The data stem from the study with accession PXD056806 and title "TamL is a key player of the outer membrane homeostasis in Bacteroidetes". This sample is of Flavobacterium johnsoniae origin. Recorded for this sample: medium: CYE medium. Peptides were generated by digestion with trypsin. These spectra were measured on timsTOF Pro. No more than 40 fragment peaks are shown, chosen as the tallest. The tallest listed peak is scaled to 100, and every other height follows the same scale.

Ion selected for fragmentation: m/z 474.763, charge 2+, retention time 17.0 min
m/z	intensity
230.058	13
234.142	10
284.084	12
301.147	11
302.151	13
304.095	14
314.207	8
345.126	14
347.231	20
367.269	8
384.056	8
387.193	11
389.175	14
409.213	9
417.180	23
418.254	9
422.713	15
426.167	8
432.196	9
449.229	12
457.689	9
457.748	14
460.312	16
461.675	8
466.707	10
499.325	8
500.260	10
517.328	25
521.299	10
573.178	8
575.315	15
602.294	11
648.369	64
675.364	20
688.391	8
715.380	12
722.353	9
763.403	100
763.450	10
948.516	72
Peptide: GKDMGLISK - confident
PTMs: none | Calculated monoisotopic mass: 947.5110 Da | Share of listed intensity explained: 61% | Bonds covered: 6 of 8 | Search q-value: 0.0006 | Species: Flavobacterium johnsoniae | Measured neutral mass: 947.511 Da | Residues whose order the peaks leave open: G1-K2, S8-K9
Marked peaks: y2 at 234.142; b3 at 301.147; internal MGL at 302.151; internal DMG at 304.095; internal LIS at 314.207; y3 at 347.231; internal DMGL at 417.180; b4 at 432.196; y4 at 460.312; y5-H2O at 499.325; y5 at 517.328; b6 at 602.294; y6 at 648.369; b7 at 715.380; y7 at 763.403; p at 948.516